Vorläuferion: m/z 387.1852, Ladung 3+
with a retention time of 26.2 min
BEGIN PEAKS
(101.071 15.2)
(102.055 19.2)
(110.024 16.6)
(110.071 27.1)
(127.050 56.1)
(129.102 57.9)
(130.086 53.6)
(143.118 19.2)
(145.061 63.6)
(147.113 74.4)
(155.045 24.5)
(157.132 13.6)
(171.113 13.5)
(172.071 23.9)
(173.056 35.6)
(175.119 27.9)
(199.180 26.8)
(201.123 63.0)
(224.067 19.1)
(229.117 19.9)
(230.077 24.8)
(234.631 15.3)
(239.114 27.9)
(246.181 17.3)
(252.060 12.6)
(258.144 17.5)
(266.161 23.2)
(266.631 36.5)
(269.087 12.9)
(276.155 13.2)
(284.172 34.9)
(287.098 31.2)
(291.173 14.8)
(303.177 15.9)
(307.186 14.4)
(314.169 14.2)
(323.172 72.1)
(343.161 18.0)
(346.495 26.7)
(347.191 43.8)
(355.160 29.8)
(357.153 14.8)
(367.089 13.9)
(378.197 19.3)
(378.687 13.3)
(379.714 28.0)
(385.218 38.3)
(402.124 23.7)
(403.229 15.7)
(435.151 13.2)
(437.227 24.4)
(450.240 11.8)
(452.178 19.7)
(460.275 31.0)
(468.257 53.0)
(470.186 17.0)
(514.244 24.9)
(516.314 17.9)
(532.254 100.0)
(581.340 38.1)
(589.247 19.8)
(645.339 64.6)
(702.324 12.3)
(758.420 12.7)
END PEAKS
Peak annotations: 147.113 [y1]; 284.172 [y2]; 385.218 [y3]; 532.254 [y4]; 266.631 [y4++]; 645.339 [y5]; 323.172 [y5++]; 758.420 [y6]; 379.714 [y6++]; 437.227 [y7++]; 173.056 [b2]; 287.098 [b3]; 402.124 [b4]; 129.102 [y1-H2O]; 130.086 [y1-NH3]; 266.161 [y2-H2O]; 468.257 [y4-CH4SO]; 514.244 [y4-H2O]; 234.631 [y4-CH4SO++]; 581.340 [y5-CH4SO]; 291.173 [y5-CH4SO++]; 314.169 [y5-H2O++]; 155.045 [b2-H2O]; 269.087 [b3-H2O]; 145.061 [a2]; 172.071 [GN internal]; 201.123 [DL-CO internal]; 229.117 [DL internal]; 230.077 [ND internal]; 239.114 [TH internal]; 343.161 [NDL internal]; 110.071 [imm H]
Rank 1: DGNDLIM[Oxidation]THK - 0.99
Chemical formula: C47H78N14O18S
Calculated mass: 1158.5339 Da
Precursor mass error: -0.1 ppm
Explained intensity: 65%
Measured neutral mass: 1158.534 Da
Residues the ladder does not order: D1-G2

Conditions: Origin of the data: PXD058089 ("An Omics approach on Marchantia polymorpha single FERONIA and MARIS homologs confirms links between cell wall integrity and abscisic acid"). The sample material stems from Marchantia polymorpha. Enzyme: trypsin. The instrument in this experiment was Q Exactive Plus; ions were fragmented by HCD.